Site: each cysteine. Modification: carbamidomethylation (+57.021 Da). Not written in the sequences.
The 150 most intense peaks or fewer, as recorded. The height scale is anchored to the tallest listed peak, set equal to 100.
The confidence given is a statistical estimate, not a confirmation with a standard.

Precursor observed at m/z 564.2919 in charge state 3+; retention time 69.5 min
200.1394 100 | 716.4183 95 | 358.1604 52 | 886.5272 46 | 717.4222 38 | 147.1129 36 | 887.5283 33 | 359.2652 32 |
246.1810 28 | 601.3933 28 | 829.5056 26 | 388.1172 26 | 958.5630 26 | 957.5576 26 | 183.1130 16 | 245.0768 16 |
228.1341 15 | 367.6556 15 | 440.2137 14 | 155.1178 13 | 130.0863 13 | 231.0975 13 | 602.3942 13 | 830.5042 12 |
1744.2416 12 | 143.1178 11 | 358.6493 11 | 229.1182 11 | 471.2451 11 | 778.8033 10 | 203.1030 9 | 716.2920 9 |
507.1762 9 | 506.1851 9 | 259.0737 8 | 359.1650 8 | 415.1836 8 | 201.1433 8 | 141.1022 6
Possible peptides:
- NLTEEM(ox)AGLDEIIVK (confident)
Matched intensity: 84% | Cleavages seen: 9 of 14 | Protein: Myosin-7 (Myh7, Q91Z83) | Location: 977-991 | Observed mass: 1689.854 Da | Residues whose order the peaks leave open: N1-L2, T3-M6, E11-I12
Fragment matches: 130.0863 -> y1-NH3, 147.1129 -> y1, 200.1394 -> a2, 201.1433 -> a2 M+1, 203.1030 -> int(TE-CO), 228.1341 -> b2, 229.1182 -> int(LD), 231.0975 -> int(TE), 245.0768 -> int(DE), 246.1810 -> y2, 358.1604 -> int(LDE), 359.1650 -> int(LDE) M+1, 359.2652 -> y3, 415.1836 -> int(GLDE), 440.2137 -> b4-H2O, 471.2451 -> int(LDEI), 507.1762 -> int(TEEM(ox)), 601.3933 -> y5, 602.3942 -> y5 M+1, 716.2920 -> b6-H2O, 716.4183 -> y6, 717.4222 -> y6 M+1, 829.5056 -> y7, 830.5042 -> y7 M+1, 886.5272 -> y8, 887.5283 -> y8 M+1, 957.5576 -> y9, 958.5630 -> y9 M+1

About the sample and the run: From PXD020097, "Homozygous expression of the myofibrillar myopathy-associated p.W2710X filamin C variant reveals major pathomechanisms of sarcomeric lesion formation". Organism of origin: Mus musculus. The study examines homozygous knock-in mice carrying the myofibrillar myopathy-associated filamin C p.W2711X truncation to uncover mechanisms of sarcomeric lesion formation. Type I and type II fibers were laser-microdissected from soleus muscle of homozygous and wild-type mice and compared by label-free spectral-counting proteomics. The sample: material: soleus muscle fiber sarcoplasm, laser-microdissected; extract: tryptic digest. The proteins had been digested by trypsin. MS used: Q Exactive.